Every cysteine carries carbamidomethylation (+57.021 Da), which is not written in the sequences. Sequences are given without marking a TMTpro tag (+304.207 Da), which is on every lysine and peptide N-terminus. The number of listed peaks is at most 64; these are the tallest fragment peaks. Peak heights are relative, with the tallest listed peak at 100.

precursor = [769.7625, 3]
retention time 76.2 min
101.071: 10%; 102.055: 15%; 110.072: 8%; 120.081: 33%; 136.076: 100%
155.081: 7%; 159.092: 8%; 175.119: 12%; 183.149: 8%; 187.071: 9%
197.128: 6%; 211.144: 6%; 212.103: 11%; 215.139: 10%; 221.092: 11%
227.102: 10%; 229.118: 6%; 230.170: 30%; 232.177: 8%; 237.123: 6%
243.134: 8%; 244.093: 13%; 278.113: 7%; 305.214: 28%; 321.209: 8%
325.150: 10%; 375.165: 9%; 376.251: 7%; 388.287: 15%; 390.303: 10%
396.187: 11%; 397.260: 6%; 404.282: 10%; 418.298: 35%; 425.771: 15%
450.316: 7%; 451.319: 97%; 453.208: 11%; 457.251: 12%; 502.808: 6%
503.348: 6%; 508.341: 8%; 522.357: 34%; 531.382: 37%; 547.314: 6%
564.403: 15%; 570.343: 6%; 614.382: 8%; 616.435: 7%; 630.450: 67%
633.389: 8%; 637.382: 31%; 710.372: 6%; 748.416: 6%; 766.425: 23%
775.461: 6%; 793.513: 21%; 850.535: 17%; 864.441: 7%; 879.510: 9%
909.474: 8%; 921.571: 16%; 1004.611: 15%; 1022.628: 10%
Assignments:
451.319 y(1)
522.357 y(2)
637.382 y(3)
766.425 y(4)
879.510 y(5)
418.298 b(1)
531.382 b(2)
630.450 b(3)
793.513 b(4)
850.535 b(5)
921.571 b(6)
748.416 y(4)-H2O
1004.611 b(7)-H2O
390.303 a(1)
187.071 internal GE
215.139 internal EL-CO
221.092 internal YG
243.134 internal EL
244.093 internal GGE
278.113 internal YGG
102.055 immonium E
136.076 immonium Y
305.214 whole tag
Potential peptides:
1. ILVYGATYGGELEDAK (prob. 99%)
Modifications: only the fixed ones | Elemental formula: C93[13C]14H169N19[15N]4O32 | Precursor error: +0.1 ppm | Explained intensity: 61% | Bond coverage: 11 of 15 | Precursor neutral mass: 2306.266 Da

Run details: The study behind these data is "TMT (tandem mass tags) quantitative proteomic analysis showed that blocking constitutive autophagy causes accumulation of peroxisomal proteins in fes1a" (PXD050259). The origin of the sample is Arabidopsis thaliana. Recorded for this sample: material: seedlings; medium: MS solid medium. Proteins were proteolysed with trypsin. Instrument = Q Exactive HF; fragmentation = HCD.